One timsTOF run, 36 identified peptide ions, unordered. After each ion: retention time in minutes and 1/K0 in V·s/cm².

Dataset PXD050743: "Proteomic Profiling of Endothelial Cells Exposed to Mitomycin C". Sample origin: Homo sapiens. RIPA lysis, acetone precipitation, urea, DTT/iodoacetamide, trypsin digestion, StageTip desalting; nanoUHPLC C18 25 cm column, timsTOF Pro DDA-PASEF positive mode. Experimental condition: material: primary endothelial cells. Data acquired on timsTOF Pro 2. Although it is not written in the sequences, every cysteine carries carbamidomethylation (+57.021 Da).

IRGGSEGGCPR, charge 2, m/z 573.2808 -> 1/K0 0.885, RT 5.6 min
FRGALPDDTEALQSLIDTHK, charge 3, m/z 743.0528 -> 1/K0 1.010, RT 46.5 min
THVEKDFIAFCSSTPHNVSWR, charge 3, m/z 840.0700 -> 1/K0 1.071, RT 32.0 min
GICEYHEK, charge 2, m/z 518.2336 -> 1/K0 0.879, RT 7.2 min
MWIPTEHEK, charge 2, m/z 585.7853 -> 1/K0 0.915, RT 20.4 min
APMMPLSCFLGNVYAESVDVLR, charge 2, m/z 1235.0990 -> 1/K0 1.343, RT 63.8 min
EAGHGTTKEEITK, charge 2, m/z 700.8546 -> 1/K0 1.002, RT 5.9 min
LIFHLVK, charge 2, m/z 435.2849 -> 1/K0 0.839, RT 30.4 min
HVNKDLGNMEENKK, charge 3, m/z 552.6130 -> 1/K0 0.834, RT 6.7 min
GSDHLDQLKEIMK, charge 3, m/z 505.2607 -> 1/K0 0.800, RT 26.8 min
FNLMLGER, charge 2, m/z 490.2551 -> 1/K0 0.829, RT 36.2 min
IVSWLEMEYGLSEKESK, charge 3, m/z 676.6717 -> 1/K0 0.952, RT 48.3 min
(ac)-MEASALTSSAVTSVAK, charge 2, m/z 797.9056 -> 1/K0 1.163, RT 45.0 min
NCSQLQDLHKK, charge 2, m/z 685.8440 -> 1/K0 0.997, RT 7.5 min
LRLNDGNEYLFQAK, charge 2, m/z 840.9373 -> 1/K0 1.108, RT 32.0 min
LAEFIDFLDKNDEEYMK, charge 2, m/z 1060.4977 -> 1/K0 1.284, RT 53.8 min
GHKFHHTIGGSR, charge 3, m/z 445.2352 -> 1/K0 0.758, RT 5.4 min
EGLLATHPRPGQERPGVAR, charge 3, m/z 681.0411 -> 1/K0 0.906, RT 13.2 min
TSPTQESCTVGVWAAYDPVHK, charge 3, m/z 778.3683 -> 1/K0 1.026, RT 37.3 min
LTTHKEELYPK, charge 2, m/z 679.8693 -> 1/K0 1.039, RT 9.7 min
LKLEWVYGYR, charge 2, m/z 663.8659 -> 1/K0 0.985, RT 39.6 min
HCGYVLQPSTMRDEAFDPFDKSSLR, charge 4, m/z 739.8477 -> 1/K0 0.991, RT 41.0 min
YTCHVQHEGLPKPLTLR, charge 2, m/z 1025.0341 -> 1/K0 1.264, RT 21.2 min
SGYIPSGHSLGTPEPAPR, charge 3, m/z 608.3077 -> 1/K0 0.830, RT 22.0 min
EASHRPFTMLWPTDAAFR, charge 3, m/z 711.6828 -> 1/K0 0.904, RT 48.0 min
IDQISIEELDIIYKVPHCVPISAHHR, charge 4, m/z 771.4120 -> 1/K0 1.019, RT 51.6 min
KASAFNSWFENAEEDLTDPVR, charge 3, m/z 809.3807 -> 1/K0 0.940, RT 55.2 min
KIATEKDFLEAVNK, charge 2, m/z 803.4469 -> 1/K0 1.085, RT 24.6 min
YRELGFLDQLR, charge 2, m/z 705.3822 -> 1/K0 1.007, RT 41.0 min
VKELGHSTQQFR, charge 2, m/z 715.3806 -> 1/K0 1.007, RT 8.7 min
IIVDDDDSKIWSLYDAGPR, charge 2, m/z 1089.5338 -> 1/K0 1.221, RT 46.9 min
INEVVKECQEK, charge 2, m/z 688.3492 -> 1/K0 1.017, RT 8.5 min
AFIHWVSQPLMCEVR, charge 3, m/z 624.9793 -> 1/K0 0.836, RT 47.5 min
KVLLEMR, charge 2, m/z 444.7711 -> 1/K0 0.832, RT 17.5 min
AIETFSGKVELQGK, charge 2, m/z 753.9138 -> 1/K0 1.109, RT 23.8 min
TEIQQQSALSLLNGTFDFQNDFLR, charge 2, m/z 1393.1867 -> 1/K0 1.412, RT 62.0 min